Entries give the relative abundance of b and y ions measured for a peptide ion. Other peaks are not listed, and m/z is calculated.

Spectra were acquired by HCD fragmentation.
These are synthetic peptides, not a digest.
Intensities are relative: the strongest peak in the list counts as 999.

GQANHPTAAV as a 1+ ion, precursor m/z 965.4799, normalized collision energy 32
458.26 296 y_5
508.23 999 b_5
595.32 114 y_6
777.36 175 b_8
848.40 244 b_9

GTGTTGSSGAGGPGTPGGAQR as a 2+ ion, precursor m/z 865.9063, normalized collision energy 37
159.08 91 b_2
175.12 148 y_1
303.18 45 y_2
488.26 70 y_5
585.31 999 y_6
686.36 57 y_7
840.43 370 y_9
897.45 275 y_10
954.48 483 y_11
1025.51 135 y_12
1082.53 344 y_13
1169.57 331 y_14
1256.60 153 y_15
1313.62 270 y_16
1414.67 129 y_17

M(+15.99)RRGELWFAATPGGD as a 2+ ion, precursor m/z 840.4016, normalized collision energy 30
134.04 26 y_1
248.09 35 y_3
345.14 999 y_4
446.19 267 y_5
460.24 37 b_3
473.24 34 b_7++
546.77 56 b_8++
582.29 93 b_9++
617.81 137 b_10++
646.31 163 b_5
668.33 358 b_11++
745.37 41 b_13++
759.39 53 b_6
773.88 145 b_14++

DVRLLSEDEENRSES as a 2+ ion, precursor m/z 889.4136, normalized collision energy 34
106.05 5 y_1
215.10 50 b_2
322.12 7 y_3
371.20 67 b_3
478.23 16 y_4
484.29 20 b_4
592.27 118 y_5
597.37 47 b_5
684.40 13 b_6
721.31 51 y_6
728.85 56 b_12++
772.37 14 b_13++
782.37 50 y_13++
813.45 106 b_7
831.90 999 y_14++
836.89 102 b_14++
850.35 193 y_7
928.47 174 b_8
965.38 56 y_8
1057.52 49 b_9
1094.42 29 y_9
1181.46 81 y_10
1186.56 48 b_10
1294.54 41 y_11
1300.60 13 b_11
1407.62 30 y_12

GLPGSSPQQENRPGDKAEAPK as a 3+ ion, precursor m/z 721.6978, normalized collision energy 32
147.11 73 y_1
171.11 110 b_2
244.17 508 y_2
315.20 182 y_3
444.25 49 y_4
515.28 57 y_5
591.81 49 y_11++
643.38 155 y_6
720.37 102 y_13++
784.39 78 y_14++
832.92 999 y_15++
876.44 397 y_16++
912.48 72 y_9
919.95 443 y_17++
948.46 863 y_18++
996.99 779 y_19++

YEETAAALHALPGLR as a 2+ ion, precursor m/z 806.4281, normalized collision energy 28
175.12 466 y_1
293.11 244 b_2
422.16 235 b_3
442.28 999 y_4
509.81 134 y_10++
545.33 141 y_11++
555.36 199 y_5
594.24 164 b_5
595.85 284 y_12++
626.40 629 y_6
660.38 442 y_13++
665.28 267 b_6
736.31 261 b_7
763.46 921 y_7
849.40 272 b_8
876.54 483 y_8
947.58 473 y_9
986.46 337 b_9
1018.62 567 y_10
1057.49 313 b_10
1170.58 480 b_11

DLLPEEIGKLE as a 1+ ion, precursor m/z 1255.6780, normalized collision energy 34
148.06 16 y_1
229.12 416 b_2
261.14 149 y_2
342.20 292 b_3
389.24 400 y_3
439.26 65 b_4
446.26 787 y_4
559.34 401 y_5
568.30 59 b_5
688.39 193 y_6
697.34 577 b_6
810.42 198 b_7
817.43 38 y_7
867.45 66 b_8
914.48 999 y_8
995.54 56 b_9
1027.57 106 y_9
1108.62 358 b_10
1140.65 53 y_10

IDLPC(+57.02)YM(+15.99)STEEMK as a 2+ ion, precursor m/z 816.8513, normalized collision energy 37
147.11 366 y_1
229.12 999 b_2
278.15 479 y_2
342.20 56 b_3
407.20 113 y_3
536.24 177 y_4
637.29 136 y_5
646.25 285 y_10++
724.32 339 y_6
871.35 196 y_7
1034.42 223 y_8
1194.45 181 y_9
1291.50 197 y_10

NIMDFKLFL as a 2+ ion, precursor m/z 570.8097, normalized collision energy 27
132.10 86 y_1
228.13 599 b_2
279.17 93 y_2
359.17 83 b_3
457.25 42 y_7++
474.20 29 b_4
513.79 15 y_8++
520.35 85 y_4
621.27 25 b_5
667.42 167 y_5
749.37 27 b_6
862.45 135 b_7
913.49 999 y_7
1009.52 71 b_8

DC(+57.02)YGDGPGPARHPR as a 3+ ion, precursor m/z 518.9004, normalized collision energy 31
175.12 15 y_1
272.17 23 y_2
276.06 256 b_2
409.23 14 y_3
444.25 47 y_8++
472.76 657 y_9++
530.28 92 y_10++
558.79 716 y_11++
640.32 999 y_12++
720.33 16 y_13++

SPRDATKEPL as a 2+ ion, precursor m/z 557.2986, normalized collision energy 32
132.10 63 y_1
229.15 999 y_2
341.19 17 b_3
358.20 10 y_3
378.70 16 b_7++
443.22 185 b_8++
456.22 15 b_4
491.75 105 b_9++
527.26 20 b_5
628.30 69 b_6
756.40 250 b_7
885.44 778 b_8

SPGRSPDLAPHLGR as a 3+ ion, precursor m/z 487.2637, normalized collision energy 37
175.12 134 y_1
185.09 46 b_2
232.14 97 y_2
241.65 366 y_4++
290.17 522 y_5++
325.69 43 y_6++
345.22 393 y_3
349.17 184 b_7++
398.21 54 b_4
405.71 80 b_8++
441.23 19 b_9++
482.28 342 y_4
485.25 38 b_5
579.34 999 y_5
638.35 60 y_12++
650.37 114 y_6
686.88 36 y_13++
697.33 777 b_7
763.46 29 y_7
810.41 283 b_8
881.45 211 b_9